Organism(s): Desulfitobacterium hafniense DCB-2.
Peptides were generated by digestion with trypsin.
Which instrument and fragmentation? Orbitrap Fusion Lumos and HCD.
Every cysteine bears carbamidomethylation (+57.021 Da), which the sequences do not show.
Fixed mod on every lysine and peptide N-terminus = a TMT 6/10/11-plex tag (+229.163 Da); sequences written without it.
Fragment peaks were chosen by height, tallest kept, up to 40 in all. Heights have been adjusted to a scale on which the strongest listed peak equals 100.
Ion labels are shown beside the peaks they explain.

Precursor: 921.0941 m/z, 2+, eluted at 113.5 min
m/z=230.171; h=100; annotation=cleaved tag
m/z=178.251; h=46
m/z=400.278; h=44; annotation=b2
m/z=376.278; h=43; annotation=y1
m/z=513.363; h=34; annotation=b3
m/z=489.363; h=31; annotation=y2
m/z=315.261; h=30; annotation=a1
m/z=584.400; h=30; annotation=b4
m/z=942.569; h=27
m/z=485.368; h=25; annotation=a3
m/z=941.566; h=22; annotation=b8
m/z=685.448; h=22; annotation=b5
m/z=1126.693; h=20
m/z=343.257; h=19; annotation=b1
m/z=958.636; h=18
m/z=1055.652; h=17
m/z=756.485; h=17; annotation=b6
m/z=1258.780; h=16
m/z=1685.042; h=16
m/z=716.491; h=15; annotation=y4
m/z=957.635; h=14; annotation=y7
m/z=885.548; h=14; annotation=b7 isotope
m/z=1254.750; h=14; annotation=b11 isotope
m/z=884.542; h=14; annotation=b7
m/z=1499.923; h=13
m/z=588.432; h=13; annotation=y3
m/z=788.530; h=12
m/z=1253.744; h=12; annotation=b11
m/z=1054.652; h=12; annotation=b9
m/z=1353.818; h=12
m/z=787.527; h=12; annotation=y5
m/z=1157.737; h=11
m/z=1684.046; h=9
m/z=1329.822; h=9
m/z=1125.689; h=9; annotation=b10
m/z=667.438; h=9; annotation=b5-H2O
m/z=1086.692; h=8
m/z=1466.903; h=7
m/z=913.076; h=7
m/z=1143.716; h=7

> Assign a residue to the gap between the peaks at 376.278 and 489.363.
The gap comes to 113.085. The residue that fits is leucine or isoleucine (L/I), residue mass 113.084.

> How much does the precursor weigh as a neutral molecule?
The expression (m/z − 1.00728) × 2 evaluates to 1840.174 Da.

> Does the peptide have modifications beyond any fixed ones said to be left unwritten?
No, nothing to report.

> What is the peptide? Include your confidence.
IGIATAQGLAQVLK
Match probability: 0.99

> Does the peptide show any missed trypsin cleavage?
Missed cleavages: none.

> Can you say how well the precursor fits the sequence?
The error is +10.0 ppm relative to the theoretical m/z of 921.0849.

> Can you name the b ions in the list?
b1, b2, b3, b4, b5, b6, b7, b8, b9, b10 and b11.

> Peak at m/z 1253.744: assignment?
The ion observed at m/z 1253.744 is b11. It represents the first 11 residues (IGIATAQGLAQ), charge 1+.